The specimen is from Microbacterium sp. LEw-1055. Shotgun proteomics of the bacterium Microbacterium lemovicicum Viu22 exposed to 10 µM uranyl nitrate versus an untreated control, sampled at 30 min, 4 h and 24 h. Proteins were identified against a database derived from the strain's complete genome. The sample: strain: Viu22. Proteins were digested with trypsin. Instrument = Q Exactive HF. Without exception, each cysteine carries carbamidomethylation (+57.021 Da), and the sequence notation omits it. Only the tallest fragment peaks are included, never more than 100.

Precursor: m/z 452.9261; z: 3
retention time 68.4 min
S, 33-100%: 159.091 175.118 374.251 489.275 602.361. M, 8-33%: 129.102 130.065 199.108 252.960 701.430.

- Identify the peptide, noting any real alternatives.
  TPSAIWVIDAKR
Confidence in the match: confident, 99%

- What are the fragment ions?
  - imm(W), 159.091
- y1, 175.118
- b2, 199.108
- y3, 374.251
- y4, 489.275
- y5, 602.361
- y6, 701.430